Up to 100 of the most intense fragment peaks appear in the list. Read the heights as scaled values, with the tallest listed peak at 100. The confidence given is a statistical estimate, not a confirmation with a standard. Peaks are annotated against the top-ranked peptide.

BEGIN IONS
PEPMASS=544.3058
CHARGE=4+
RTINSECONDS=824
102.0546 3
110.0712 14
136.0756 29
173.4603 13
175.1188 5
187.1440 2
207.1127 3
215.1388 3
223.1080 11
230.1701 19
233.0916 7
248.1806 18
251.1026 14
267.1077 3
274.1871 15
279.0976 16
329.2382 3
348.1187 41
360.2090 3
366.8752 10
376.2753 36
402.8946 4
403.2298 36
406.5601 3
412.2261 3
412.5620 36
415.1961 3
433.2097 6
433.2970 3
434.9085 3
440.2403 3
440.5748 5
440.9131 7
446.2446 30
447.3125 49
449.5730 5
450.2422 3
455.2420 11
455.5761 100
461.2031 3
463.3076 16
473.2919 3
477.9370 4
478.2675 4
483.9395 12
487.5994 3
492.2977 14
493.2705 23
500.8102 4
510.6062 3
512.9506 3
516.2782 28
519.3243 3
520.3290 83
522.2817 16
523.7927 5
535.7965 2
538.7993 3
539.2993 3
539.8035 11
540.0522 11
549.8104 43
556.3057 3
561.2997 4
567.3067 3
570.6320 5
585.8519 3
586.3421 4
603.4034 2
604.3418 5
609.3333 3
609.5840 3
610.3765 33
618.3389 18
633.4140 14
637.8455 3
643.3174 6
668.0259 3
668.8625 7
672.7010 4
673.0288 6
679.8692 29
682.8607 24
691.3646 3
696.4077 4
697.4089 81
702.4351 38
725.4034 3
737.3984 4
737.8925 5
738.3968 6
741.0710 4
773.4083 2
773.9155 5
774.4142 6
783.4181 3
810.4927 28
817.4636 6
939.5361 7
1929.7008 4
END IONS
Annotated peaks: 102.0546 E immonium, 110.0712 H immonium, 136.0756 Y immonium, 223.1080 internal SY-28, 230.1701 cleaved tag, 233.0916 internal SY-18, 251.1026 internal SY, 267.1077 internal HE, 329.2382 b1, 366.8752 b5(3+), 376.2753 y1, 412.5620 b6(3+), 447.3125 y2, 455.5761 b7(3+), 473.2919 internal K[TMT6plex]D, 492.2977 b4(2+), 493.2705 b8(3+), 522.2817 b9(3+), 538.7993 y7(2+), 539.2993 y7(2+) 13C, 539.8035 precursor-18(4+), 540.0522 precursor-17(4+), 549.8104 b5(2+), 609.3333 b6-18(2+), 610.3765 y3, 618.3389 b6(2+), 682.8607 b7(2+), 697.4089 y4, 725.4034 precursor(3+), 773.9155 b9-18(2+), 774.4142 b9-18(2+) 13C, 810.4927 y5, 939.5361 y6
Candidate sequences:
* [TMT6plex]-VC[Carbamidomethyl]HK[TMT6plex]DHEISYAK[TMT6plex] (99%)
Modified residues: a TMT 6/10/11-plex tag on the N-terminus, carbamidomethylation on C2, a TMT 6/10/11-plex tag on K4 and a TMT 6/10/11-plex tag on K12
Formula: C88[13C]12H159N22[15N]3O26S
Calculated monoisotopic mass: 2173.1922 Da
Mass error: +0.8 ppm
Matched intensity: 53%
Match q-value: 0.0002
Source protein: E3 ubiquitin-protein ligase UBR4 (UBR4, Q5T4S7)
Location: 1697-1708
Neutral mass: 2173.194 Da
Order taken from the database: C2-K4

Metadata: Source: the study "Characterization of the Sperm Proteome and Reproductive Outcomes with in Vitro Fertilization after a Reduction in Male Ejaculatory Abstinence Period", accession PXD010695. Biological source: Homo sapiens. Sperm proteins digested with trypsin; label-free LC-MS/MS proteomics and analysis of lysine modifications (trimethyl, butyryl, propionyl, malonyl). The sample: material: sperm from semen; clinical group: normal. Proteins were subjected to digestion with trypsin. Mass spectrometer: Orbitrap Fusion. Fragmentation method: HCD.